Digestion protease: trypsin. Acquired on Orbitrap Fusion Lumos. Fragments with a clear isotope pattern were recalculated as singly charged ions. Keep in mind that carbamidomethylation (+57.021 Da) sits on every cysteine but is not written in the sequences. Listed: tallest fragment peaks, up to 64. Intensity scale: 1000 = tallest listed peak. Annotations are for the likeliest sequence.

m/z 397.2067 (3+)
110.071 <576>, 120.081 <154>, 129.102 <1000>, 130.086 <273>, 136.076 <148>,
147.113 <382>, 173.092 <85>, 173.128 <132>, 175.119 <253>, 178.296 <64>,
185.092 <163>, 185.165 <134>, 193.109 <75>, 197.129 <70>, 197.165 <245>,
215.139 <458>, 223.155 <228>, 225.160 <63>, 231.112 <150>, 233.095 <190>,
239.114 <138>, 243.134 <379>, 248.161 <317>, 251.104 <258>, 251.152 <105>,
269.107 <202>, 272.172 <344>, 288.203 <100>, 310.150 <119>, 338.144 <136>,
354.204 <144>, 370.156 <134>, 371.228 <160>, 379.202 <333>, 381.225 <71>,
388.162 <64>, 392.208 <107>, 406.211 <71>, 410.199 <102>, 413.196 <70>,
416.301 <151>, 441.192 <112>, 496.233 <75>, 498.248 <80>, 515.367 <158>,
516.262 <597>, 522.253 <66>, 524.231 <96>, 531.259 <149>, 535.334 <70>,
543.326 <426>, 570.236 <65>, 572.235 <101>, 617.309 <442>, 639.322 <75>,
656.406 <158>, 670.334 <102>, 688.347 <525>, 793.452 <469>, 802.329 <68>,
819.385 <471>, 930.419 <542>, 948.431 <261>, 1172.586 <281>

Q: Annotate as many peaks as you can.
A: 147.113 y1 | 248.161 y2 | 379.202 y3 | 516.262 y4 | 617.309 y5 | 688.347 y6 | 819.385 y7 | 410.199 y7²⁺ | 948.431 y8 | 531.259 y9²⁺ | 371.228 b3 | 406.211 b7²⁺ | 522.253 b9²⁺ | 129.102 y1-H2O | 130.086 y1-NH3 | 498.248 y4-H2O | 670.334 y6-H2O | 930.419 y8-H2O | 225.160 b2-NH3 | 354.204 b3-NH3 | 173.092 AT internal | 215.139 LE-CO internal | 233.095 MT internal | 239.114 TH internal | 243.134 LE internal | 269.107 HM internal | 310.150 ATH internal | 370.156 THM internal | 441.192 MATH internal | 110.071 imm(H)

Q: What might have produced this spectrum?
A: KLEMATHMTK
Estimated confidence: 99%

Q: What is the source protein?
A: Switch-associated protein 70 (Swap70, Q6A028), residues 523 to 532.

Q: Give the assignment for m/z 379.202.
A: Identity of m/z 379.202: y3 - the last 3 residues (MTK), charge 1+.

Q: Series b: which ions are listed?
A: b3, b7 and b9.